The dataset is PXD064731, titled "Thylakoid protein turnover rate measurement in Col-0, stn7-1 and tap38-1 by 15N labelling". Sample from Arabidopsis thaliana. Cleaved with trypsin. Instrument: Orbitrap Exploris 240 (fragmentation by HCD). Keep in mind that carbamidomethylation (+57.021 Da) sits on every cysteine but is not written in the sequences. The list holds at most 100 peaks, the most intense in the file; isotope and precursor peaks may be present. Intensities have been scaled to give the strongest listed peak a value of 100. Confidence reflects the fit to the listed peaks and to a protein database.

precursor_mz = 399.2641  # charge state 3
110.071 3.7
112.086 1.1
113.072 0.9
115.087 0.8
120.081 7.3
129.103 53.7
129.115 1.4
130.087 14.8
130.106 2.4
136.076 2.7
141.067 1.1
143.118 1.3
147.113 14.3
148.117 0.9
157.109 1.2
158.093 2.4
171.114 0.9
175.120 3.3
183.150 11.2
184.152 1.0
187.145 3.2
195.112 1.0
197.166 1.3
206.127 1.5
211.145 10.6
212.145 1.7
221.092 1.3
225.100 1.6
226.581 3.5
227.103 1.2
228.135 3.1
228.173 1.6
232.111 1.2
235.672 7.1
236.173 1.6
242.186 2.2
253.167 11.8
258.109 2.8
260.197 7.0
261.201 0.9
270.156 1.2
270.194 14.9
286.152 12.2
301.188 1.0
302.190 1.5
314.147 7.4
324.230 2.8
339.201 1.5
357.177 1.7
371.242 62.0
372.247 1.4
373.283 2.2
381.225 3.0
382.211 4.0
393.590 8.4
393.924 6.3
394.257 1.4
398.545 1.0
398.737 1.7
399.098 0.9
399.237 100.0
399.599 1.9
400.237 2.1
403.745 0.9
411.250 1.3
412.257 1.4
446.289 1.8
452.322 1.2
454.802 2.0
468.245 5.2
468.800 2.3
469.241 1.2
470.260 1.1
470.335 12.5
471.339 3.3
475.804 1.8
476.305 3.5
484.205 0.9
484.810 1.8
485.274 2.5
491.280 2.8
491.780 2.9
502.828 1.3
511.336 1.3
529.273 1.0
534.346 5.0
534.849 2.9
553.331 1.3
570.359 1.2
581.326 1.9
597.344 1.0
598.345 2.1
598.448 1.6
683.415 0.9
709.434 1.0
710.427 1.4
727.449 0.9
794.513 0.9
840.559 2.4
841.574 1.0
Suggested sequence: KVQEIKPIIK
Posterior probability: 99%
Modifications: none
Chemical formula: C56H102N14O14
Explained intensity: 38%
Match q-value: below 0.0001
Precursor neutral mass: 1194.770 Da
Order taken from the database: I5-K6
Labelled peaks:
129.103,y1-H2O
130.087,y1-NH3
130.106,y1-H2O isotope
147.113,y1
148.117,y1 isotope
187.145,y3 2+
211.145,b2-NH3
212.145,b2-NH3 isotope
228.173,b2
235.672,y4 2+
236.173,y4 2+ isotope
242.186,y2-H2O
260.197,y2
261.201,y2 isotope
324.230,int(PII)
339.201,b3-NH3
357.177,int(VQE)
373.283,y3
393.590,prec-NH3 3+
393.924,prec-NH3 3+ isotope
394.257,prec-NH3 3+ 2nd isotope
403.745,b7-NH3 2+
412.257,b7 2+
452.322,y4-H2O
468.245,b4-NH3
468.800,b8 2+
470.260,int(VQEI)
470.335,y4
471.339,y4 isotope
475.804,y8-H2O 2+
484.810,y8 2+
485.274,b4
534.346,y9 2+
534.849,y9 2+ isotope
581.326,b5-NH3
840.559,y7